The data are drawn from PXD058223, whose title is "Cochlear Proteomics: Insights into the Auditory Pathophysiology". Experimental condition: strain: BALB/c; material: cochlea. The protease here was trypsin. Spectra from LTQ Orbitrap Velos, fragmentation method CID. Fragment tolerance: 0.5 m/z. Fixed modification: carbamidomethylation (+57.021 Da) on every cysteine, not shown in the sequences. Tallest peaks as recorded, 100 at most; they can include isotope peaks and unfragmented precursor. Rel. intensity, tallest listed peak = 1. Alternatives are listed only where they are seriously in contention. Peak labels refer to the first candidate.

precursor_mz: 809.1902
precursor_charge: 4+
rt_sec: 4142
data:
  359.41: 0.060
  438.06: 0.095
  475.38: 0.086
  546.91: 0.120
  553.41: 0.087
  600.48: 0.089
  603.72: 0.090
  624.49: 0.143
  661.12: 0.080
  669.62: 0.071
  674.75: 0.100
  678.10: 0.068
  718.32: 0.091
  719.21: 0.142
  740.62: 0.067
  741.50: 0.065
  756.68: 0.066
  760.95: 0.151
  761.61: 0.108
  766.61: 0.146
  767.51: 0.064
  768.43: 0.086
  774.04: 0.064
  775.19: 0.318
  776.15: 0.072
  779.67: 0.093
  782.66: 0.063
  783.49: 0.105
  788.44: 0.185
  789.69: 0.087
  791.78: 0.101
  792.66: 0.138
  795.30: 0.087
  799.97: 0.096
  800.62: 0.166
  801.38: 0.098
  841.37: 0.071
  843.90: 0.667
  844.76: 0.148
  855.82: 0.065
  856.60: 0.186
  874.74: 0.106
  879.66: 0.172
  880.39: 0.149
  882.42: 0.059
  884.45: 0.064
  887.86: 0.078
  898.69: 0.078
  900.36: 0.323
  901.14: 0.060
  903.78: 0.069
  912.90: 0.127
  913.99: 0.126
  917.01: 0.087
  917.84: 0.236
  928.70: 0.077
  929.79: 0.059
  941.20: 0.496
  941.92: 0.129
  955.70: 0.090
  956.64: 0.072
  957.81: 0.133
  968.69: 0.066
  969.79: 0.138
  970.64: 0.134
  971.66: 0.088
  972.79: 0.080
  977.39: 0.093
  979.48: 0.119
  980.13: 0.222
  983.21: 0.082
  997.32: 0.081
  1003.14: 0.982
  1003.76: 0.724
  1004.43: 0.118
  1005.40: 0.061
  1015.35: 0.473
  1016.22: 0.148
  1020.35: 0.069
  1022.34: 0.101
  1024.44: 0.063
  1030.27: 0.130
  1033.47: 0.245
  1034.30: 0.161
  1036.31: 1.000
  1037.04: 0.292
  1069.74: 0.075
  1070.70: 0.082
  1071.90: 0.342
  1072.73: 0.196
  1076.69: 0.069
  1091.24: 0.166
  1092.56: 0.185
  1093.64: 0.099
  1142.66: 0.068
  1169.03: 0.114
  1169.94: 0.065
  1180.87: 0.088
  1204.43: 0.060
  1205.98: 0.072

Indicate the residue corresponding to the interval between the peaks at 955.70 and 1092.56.
Between the peaks lies a gap of 136.86, matching histidine (H), for which the residue mass is 137.06.

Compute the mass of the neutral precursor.
Subtract 1.00728 from the m/z and multiply the result by 4: 3232.732 Da.

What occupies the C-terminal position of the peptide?
Arginine, i.e. R.

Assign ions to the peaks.
y(4) = 553.41, y(5) +A = 624.49, y(6) +H = 761.61, y(9) +SDL = 1076.69, y(16)++ = 843.90, y(17)++ +L = 900.36, y(18)++ +D = 957.81, y(19)++ +D = 1015.35, y(20)++ +L = 1071.90, y(23)++ +AGH = 1204.43, y(28)+++ = 941.20, y(30)+++ +AD = 1003.14, y(31)+++ +V = 1036.31, b(10) = 898.69, b(11) +G = 955.70, b(12) +H = 1092.56, b(12)++ = 546.91, b(14)++ +LD = 661.12, b(15)++ +D = 718.32, b(16)++ +L = 775.19, b(25)++ = 1180.87, b(12) isotope = 1093.64

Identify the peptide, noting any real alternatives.
1. KVADALASAAGHLDDLPGALSALSDLHAHKLR (prob. 99%)

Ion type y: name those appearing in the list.
y4, y5, y6, y9, y16, y17, y18, y19, y20, y23, y28, y30 and y31.